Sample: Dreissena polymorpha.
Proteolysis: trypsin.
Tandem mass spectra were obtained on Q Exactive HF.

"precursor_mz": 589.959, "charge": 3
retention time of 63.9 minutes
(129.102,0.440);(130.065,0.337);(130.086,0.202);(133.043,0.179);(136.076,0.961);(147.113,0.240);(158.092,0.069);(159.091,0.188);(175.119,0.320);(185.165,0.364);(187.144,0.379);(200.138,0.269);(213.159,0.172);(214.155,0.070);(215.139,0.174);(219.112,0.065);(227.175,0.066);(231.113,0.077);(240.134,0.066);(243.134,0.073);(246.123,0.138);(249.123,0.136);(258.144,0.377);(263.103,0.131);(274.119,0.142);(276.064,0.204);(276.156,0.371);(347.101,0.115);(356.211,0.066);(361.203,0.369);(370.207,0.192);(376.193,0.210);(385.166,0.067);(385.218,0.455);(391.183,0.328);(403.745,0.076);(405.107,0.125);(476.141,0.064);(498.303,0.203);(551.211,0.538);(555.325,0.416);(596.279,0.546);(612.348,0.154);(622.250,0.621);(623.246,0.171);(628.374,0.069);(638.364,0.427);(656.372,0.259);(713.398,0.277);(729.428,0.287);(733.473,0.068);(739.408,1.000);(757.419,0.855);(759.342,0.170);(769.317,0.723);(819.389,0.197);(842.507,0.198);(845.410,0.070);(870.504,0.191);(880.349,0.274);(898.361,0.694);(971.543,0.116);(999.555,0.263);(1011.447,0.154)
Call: RIDIGTTIEFAC(cam)DEK
Confidence: confident, 99%
Next best: n/a
Formula: C75H122N20O27S
Theoretical neutral mass: 1766.8509 Da
Matched intensity: 65%
Bonds covered: 12 of 14
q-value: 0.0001
Source protein: Uncharacterized protein (DPMN_154730, A0A9D4FLN7)
Residues: 367-381
Precursor neutral mass: 1766.855 Da
Peak labels: {"739.408": "b(7)-H2O+", "757.419": "b(7)+", "769.317": "y(6)+", "898.361": "y(7)+", "622.250": "y(5)+", "551.211": "y(4)+", "385.218": "b(3)+", "129.102": "y(1)-H2O+", "638.364": "b(6)-H2O+", "555.325": "b(5)+", "187.144": "internal TI-CO", "258.144": "y(2)-H2O+", "276.156": "y(2)+", "391.183": "y(3)+", "729.428": "a(7)+", "880.349": "y(7)-H2O+", "999.555": "b(9)+", "656.372": "b(6)+", "147.113": "y(1)+", "276.064": "internal C(cam)D", "498.303": "b(4)+", "130.086": "y(1)-NH3+", "842.507": "a(8)+", "370.207": "b(7)-H2O++", "870.504": "b(8)+", "133.043": "immonium C(cam)", "215.139": "internal TI", "1011.447": "y(8)+", "405.107": "internal C(cam)DE", "347.101": "internal AC(cam)D", "243.134": "internal IE", "628.374": "a(6)+", "385.166": "y(6)++", "219.112": "internal FA", "476.141": "internal AC(cam)DE"}